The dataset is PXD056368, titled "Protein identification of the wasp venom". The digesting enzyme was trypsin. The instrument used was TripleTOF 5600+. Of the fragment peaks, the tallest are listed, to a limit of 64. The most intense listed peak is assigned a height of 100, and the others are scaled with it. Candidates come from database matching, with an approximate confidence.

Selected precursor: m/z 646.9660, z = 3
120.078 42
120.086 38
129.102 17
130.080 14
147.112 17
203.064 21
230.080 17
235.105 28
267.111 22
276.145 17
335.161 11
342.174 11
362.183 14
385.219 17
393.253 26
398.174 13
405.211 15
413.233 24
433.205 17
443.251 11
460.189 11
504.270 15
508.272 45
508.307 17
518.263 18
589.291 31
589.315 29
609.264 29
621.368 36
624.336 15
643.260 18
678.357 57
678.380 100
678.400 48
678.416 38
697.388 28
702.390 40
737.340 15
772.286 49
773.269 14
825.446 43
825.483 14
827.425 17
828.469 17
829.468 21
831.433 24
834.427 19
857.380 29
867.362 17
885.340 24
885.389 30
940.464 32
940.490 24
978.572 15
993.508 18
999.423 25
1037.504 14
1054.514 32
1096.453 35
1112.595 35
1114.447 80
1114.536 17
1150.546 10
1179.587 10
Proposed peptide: DDFQHELNDFGIDFVK
Chance of being right: 0.99
Elemental formula: C88H123N21O29 | Monoisotopic mass: 1937.8796 Da | Bonds covered: 9 of 15 | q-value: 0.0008 | Neutral mass: 1937.876 Da
Fragment annotation: 120.078 is imm F; 129.102 is y1-H2O; 147.112 is y1; 203.064 is a2; 393.253 is y3; 413.233 is y7²⁺; 508.272 is y4; 621.368 is y5; 678.380 is y6; 772.286 is b6; 825.446 is y7; 857.380 is a7; 867.362 is b7-H2O; 885.389 is b7; 940.490 is y8; 999.423 is b8; 1037.504 is y9-NH3; 1054.514 is y9; 1096.453 is b9-H2O; 1114.447 is b9